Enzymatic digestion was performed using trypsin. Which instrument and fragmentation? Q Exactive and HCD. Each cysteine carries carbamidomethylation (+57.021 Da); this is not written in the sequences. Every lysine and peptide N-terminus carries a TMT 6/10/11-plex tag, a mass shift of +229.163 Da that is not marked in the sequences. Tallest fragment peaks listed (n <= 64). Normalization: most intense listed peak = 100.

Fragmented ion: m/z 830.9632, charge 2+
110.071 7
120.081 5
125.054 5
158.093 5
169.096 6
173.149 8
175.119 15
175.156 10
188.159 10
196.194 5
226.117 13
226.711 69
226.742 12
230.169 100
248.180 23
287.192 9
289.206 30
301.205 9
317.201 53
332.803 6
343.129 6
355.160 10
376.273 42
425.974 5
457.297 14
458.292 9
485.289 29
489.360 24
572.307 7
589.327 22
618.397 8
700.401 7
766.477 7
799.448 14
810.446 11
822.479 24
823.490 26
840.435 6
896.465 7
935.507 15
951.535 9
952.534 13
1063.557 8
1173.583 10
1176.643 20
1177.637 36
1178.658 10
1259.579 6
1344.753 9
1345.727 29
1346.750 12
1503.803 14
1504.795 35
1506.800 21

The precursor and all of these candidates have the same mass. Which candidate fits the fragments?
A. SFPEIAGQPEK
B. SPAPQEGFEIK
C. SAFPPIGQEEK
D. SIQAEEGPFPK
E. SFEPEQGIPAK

B: SPAPQEGFEIK. Ion matches (b and y): 3 for A, 10 for B, 3 for C, 3 for D and 3 for E.

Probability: 99%
Identified fragments: whole tag 230.169 | b1 317.201 | y1 376.273 | a1 289.206 | b3 485.289 | y2 489.360 | y5 822.479 | y8 1176.643 | a3 457.297 | internal PQE 355.160 | y6 951.535 | a3 M+1 458.292 | y10 1344.753 | y3 618.397 | b7 896.465 | imm F 120.081